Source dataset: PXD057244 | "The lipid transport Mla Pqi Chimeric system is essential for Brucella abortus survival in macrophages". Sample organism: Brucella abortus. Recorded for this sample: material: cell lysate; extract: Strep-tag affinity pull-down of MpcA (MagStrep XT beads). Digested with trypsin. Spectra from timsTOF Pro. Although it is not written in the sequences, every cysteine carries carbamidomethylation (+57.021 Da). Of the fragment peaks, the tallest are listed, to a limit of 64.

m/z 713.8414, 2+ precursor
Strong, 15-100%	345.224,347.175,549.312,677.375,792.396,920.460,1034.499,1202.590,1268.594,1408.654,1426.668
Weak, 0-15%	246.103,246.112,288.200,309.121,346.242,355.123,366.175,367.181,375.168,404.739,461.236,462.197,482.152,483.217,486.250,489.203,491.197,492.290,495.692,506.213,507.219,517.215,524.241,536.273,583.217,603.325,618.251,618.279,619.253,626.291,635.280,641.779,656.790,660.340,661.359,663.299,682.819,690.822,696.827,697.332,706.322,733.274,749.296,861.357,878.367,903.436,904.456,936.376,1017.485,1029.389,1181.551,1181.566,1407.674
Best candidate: TGSFNQDQGFGLR
Estimated probability: 0.99
Also possible: -
Mods: none
Chemical formula: C61H91N19O21
Intensity explained: 63%
Bonds covered: 10 of 12
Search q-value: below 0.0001
Observed mass: 1425.668 Da
Residues whose order the peaks leave open: T1-G2, L12-R13
Matched peaks: precursor+ (1426.668); y7+ (792.396); y5+ (549.312); y9+ (1034.499); y3+ (345.224); y6+ (677.375); y8+ (920.460); y11+ (1268.594); y8-NH3+ (903.436); y10+ (1181.566); b5-H2O+ (489.203); y4+ (492.290); y6-NH3+ (660.340); y9-NH3+ (1017.485); b4-H2O+ (375.168); b6+ (635.280); b5+ (507.219); b7-NH3+ (733.274); y11-NH3++ (626.291); b3+ (246.112); b6-NH3+ (618.251); y2+ (288.200); b8+ (878.367)